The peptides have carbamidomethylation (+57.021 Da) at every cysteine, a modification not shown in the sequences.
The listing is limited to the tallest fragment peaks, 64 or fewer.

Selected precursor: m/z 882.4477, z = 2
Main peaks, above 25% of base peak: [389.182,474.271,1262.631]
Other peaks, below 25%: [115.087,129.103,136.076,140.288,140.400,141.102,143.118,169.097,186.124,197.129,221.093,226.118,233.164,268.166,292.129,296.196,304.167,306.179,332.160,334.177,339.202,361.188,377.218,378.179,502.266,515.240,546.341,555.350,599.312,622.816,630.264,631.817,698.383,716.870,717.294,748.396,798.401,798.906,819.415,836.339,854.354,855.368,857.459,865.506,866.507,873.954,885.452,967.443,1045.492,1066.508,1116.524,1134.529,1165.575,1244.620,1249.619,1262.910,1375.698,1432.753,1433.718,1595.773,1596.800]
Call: PAYGIPVVLHSDHCAK
Probability correct: 99%
Lower-ranked matches: none in contention
Modified residues: only the fixed ones
Formula: C79H122N22O22S
Theoretical neutral mass: 1762.8825 Da
Mass error: -0.9 ppm
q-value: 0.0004
Precursor neutral mass: 1762.881 Da
Order not shown by the fragments: P1-A2, C14-K16
Ions assigned:
- 378.179: y3
- 515.240: y4
- 630.264: y5
- 717.294: y6
- 854.354: y7
- 967.443: y8
- 1066.508: y9
- 1165.575: y10
- 1262.631: y11
- 631.817: y11^2
- 1375.698: y12
- 1432.753: y13
- 716.870: y13^2
- 1595.773: y14
- 798.401: y14^2
- 169.097: b2
- 332.160: b3
- 389.182: b4
- 502.266: b5
- 599.312: b6
- 698.383: b7
- 129.103: y1-18
- 836.339: y7-18
- 1244.620: y11-18
- 622.816: y11-18^2
- 141.102: a2
- 304.167: a3
- 361.188: a4
- 474.271: a5
- 197.129: PV internal
- 221.093: YG internal
- 268.166: GIP internal
- 292.129: AYG internal
- 296.196: PVV internal
- 334.177: YGI internal
- 546.341: PVVLH internal
- 136.076: imm Y
- 798.906: y14^2 M+1

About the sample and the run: For digestion, trypsin was used. The fragmentation method was HCD.